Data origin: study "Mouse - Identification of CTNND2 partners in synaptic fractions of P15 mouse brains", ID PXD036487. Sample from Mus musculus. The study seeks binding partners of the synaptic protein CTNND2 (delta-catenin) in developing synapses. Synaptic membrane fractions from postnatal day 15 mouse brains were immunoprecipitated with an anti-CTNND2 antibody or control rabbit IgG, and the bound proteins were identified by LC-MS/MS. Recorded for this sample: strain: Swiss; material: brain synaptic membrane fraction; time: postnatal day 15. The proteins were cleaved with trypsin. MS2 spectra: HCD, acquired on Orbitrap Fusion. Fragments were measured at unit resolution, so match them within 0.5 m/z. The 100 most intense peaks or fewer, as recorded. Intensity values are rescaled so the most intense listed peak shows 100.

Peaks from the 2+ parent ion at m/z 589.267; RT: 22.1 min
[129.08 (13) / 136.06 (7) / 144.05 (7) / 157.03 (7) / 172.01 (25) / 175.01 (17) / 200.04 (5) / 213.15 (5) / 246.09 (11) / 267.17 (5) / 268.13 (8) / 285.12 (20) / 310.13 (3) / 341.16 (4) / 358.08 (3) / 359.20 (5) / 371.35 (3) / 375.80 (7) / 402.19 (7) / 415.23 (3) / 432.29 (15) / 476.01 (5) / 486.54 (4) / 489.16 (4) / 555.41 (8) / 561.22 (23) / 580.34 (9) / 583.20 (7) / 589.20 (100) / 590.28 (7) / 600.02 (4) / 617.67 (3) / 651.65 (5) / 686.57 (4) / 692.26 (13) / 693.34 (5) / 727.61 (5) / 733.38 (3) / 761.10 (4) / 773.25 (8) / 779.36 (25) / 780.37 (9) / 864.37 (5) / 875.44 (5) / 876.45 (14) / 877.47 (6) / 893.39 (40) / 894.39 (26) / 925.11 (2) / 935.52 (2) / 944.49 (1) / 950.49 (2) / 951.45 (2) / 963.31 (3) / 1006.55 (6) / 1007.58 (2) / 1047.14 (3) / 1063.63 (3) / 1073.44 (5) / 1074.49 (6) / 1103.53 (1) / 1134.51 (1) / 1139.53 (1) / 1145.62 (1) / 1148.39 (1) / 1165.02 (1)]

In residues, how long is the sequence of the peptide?
11 amino acid residues.

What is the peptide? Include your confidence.
NGLNSMEGEAR
Probability: 0.99

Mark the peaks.
* 144.05 = a2
* 157.03 = y1-H2O
* 172.01 = b2
* 175.01 = y1
* 246.09 = y2
* 267.17 = b3-H2O
* 268.13 = b3-NH3
* 285.12 = b3
* 358.08 = y3-NH3
* 415.23 = y4-NH3
* 432.29 = y4
* 561.22 = y5
* 580.34 = precursor-H2O++
* 692.26 = y6
* 693.34 = y6 iso1
* 779.36 = y7
* 780.37 = y7 iso1
* 893.39 = y8
* 894.39 = y8 iso1
* 1006.55 = y9
* 1007.58 = y9 iso1
* 1063.63 = y10

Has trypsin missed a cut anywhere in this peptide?
No.

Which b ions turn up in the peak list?
b2 and b3.

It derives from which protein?
BTB/POZ domain-containing protein KCTD3 (Kctd3, Q8BFX3), residues 151 to 161.